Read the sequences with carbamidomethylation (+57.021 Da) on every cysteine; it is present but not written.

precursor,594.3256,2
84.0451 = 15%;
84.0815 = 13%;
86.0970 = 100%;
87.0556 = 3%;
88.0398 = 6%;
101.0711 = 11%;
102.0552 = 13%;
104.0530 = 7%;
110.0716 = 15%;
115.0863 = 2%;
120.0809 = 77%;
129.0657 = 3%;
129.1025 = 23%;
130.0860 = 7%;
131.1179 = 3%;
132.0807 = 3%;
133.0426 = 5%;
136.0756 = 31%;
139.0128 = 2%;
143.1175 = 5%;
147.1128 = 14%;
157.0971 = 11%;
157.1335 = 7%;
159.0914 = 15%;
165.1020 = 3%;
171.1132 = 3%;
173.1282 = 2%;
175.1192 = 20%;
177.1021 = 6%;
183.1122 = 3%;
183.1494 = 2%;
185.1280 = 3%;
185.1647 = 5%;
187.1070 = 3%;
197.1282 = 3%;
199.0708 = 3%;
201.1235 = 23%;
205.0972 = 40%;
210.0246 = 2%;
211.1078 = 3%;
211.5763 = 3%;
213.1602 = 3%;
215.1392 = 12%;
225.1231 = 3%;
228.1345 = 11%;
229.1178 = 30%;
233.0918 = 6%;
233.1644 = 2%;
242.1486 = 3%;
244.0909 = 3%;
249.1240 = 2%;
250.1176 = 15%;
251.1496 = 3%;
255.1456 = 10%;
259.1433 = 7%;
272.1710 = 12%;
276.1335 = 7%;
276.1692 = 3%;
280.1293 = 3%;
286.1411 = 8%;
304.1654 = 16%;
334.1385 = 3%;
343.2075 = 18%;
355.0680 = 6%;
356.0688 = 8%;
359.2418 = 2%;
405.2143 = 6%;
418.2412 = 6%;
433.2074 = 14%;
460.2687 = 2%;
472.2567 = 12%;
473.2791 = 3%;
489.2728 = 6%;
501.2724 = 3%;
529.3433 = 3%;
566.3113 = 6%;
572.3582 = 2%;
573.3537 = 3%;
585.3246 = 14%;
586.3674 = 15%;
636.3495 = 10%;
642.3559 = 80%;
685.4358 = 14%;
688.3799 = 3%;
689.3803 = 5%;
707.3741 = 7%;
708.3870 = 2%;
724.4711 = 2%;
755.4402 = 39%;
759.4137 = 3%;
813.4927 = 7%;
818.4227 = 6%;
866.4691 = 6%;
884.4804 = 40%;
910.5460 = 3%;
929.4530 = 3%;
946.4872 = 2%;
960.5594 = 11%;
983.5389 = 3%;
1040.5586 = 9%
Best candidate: FGVEIGLEAPR
P(correct): 99%
Molecular formula: C54H86N14O16; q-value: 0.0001; Precursor neutral mass: 1186.637 Da; Order taken from the database: G6-L7
Fragment assignments: 84.0451 imm(E-H2O), 86.0970 imm(L/I), 102.0552 imm(E), 120.0809 imm(F), 129.1025 GV-CO internal, 143.1175 IG-CO internal, 157.0971 GV internal, 171.1132 IG internal, 175.1192 y1, 177.1021 a2, 201.1235 VE-CO internal, 205.0972 b2, 211.1078 VE-H2O internal, 229.1178 VE internal, 255.1456 y2-NH3, 272.1710 y2, 276.1692 a3, 286.1411 GVE internal, 304.1654 b3, 343.2075 y3, 405.2143 a4, 433.2074 b4, 472.2567 y4, 642.3559 y6, 755.4402 y7, 866.4691 y8-H2O, 884.4804 y8, 983.5389 y9, 1040.5586 y10

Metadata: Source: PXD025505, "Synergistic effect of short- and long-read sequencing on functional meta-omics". The sample: organism: human gut metagenome; material: feces; clinical group: healthy; extract: protein fraction from sequential DNA/RNA/protein extraction, in-gel tryptic digest. Peptides were generated by digestion with trypsin. The measurements were made on Q Exactive HF.